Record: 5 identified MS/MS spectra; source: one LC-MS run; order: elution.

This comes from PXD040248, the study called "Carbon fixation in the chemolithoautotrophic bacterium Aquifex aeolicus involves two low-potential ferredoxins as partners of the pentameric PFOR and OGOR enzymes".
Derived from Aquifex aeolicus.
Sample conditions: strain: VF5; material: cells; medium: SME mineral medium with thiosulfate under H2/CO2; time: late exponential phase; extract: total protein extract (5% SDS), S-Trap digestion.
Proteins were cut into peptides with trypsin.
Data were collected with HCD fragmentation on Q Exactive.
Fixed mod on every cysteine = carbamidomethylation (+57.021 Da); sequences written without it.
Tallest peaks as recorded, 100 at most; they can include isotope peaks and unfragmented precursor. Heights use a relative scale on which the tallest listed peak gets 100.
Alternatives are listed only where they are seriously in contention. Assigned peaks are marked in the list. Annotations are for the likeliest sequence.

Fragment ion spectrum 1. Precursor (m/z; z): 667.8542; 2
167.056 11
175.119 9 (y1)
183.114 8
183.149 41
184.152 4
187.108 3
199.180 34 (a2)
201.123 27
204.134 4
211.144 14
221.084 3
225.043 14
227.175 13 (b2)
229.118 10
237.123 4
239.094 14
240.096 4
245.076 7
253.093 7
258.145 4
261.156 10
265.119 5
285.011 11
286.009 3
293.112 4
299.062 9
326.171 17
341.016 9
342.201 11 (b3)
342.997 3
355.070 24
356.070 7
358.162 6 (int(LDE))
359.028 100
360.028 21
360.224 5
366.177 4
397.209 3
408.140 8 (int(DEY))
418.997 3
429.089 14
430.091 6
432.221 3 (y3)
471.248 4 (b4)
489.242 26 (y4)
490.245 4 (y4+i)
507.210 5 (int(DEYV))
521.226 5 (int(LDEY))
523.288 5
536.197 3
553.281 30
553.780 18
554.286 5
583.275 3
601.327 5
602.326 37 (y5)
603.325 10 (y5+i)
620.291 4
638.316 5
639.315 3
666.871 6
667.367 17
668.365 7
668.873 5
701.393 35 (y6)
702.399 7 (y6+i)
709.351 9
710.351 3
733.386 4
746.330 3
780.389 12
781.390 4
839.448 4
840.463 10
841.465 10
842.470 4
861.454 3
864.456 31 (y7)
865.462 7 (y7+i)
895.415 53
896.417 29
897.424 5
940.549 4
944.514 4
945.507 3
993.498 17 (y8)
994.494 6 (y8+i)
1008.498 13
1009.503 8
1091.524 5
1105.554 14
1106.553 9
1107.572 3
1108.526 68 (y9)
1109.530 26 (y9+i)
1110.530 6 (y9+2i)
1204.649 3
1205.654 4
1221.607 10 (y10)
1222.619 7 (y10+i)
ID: ILDEYVIGQER, 99%
Formula: C59H95N15O20
Share of listed intensity explained: 34%
Backbone bonds with an ion: 9 of 10
Protein match: ATP-dependent Clp protease ATP-binding subunit ClpX (clpX, O67356)
Protein positions: 68-78
Order not shown by the fragments: Q9-E10

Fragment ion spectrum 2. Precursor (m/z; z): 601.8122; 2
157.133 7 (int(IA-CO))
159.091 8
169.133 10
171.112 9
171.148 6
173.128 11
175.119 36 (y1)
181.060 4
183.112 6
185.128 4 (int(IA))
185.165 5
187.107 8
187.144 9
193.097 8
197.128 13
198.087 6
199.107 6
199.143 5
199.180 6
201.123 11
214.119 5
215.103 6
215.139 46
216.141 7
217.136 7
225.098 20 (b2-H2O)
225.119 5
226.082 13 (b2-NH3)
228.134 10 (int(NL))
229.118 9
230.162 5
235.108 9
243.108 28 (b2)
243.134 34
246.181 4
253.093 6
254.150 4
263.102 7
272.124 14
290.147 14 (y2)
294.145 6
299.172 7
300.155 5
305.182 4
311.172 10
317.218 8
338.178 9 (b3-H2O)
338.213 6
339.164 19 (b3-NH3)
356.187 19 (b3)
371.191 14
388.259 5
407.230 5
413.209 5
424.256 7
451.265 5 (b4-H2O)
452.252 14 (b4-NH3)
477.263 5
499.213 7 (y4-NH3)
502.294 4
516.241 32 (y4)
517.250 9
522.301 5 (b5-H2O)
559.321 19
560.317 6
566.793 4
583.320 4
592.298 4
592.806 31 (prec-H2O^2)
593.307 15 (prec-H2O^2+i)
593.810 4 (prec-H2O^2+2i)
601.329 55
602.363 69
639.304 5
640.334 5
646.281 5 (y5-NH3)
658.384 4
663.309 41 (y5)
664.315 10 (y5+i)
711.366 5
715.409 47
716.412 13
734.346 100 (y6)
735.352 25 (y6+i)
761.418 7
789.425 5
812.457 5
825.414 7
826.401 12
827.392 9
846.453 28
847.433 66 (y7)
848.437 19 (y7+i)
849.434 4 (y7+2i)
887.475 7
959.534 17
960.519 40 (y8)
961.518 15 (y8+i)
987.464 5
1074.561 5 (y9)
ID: QNLIAFPEDR, 99%
Formula: C53H83N15O17
Share of listed intensity explained: 46%
Backbone bonds with an ion: 8 of 9
Protein match: NADH-quinone oxidoreductase subunit C/D 1 (nuoC1, O66826)
Protein positions: 77-86
Order not shown by the fragments: P7-E8
Likely interfering peptide: FDLDAYTASAK (2+), giving 263.102 = b2 | 305.182 = y3 | 477.263 = y5 | 640.334 = y6 | 711.366 = y7

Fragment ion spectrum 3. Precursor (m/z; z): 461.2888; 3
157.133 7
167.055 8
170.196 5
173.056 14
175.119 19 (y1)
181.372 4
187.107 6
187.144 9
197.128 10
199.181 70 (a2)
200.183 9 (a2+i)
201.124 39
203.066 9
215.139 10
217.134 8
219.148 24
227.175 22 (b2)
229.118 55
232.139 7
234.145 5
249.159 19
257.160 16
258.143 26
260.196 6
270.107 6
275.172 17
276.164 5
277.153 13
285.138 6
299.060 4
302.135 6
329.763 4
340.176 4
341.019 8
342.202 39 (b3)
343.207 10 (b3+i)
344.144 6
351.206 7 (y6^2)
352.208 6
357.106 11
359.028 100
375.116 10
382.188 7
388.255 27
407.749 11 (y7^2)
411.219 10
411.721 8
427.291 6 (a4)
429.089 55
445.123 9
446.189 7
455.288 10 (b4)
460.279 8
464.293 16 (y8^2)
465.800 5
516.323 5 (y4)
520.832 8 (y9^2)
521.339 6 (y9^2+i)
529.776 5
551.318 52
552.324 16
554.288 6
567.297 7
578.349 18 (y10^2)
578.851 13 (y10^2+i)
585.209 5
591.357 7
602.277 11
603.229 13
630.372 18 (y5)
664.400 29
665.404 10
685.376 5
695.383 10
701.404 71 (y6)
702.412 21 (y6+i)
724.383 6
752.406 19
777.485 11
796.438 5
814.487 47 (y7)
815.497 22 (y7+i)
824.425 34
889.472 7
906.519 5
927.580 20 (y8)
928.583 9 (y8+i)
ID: IIDLLIANVNKR, 99%
Formula: C62H112N18O17
Share of listed intensity explained: 35%
Backbone bonds with an ion: 8 of 11
Protein match: Chaperone protein ClpB (clpB, O67588)
Protein positions: 902-913
Order not shown by the fragments: V9-K11
Likely interfering peptide: GDSDVEILYLQK (3+), giving 173.056 = b2 | 275.172 = y2 | 375.116 = b4 | 388.255 = y3 | 551.318 = y4 | 603.229 = b6 | 664.400 = y5 | 777.485 = y6

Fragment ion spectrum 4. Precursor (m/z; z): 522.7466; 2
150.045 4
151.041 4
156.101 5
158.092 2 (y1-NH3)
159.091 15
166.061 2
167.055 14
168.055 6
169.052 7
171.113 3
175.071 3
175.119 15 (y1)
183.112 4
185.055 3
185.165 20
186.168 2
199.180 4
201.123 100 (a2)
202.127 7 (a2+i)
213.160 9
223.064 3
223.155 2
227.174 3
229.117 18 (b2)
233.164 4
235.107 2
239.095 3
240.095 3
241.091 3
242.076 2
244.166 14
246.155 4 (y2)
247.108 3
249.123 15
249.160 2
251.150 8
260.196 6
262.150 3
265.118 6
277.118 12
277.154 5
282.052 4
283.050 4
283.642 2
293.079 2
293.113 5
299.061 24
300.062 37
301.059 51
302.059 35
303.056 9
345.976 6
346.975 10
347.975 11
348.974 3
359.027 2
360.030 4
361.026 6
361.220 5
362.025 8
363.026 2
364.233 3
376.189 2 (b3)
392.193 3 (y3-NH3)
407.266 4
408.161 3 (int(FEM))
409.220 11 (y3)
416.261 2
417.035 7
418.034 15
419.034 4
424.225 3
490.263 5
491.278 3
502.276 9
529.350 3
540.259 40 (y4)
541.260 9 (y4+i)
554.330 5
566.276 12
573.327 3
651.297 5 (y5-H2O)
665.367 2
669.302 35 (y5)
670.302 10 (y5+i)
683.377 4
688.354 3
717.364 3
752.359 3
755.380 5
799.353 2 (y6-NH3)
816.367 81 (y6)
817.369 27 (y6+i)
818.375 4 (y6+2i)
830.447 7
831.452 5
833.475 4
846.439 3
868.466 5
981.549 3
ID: DIFEMYAR, 99%
Formula: C47H69N11O14S
Share of listed intensity explained: 40%
Backbone bonds with an ion: 6 of 7
Protein match: Glutamyl-tRNA(Gln) amidotransferase subunit A (gatA, O66610)
Protein positions: 331-338
Order not shown by the fragments: D1-I2

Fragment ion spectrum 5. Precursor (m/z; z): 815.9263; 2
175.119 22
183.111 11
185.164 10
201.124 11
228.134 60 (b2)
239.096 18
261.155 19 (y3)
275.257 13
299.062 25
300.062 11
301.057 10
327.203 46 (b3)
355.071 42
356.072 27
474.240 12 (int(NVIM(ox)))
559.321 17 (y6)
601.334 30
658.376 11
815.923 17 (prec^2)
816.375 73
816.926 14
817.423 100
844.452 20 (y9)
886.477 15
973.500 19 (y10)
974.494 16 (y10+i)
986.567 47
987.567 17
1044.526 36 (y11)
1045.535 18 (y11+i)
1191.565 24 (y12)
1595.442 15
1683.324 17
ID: LNVIM(ox)AEADVGQIGGK, 99%
Formula: C69H119N19O24S
Share of listed intensity explained: 36%
Backbone bonds with an ion: 8 of 15
Protein match: Proline--tRNA ligase (proS, O66690)
Protein positions: 190-205
Order not shown by the fragments: L1-N2, A8-V10, G11-I13, G14-K16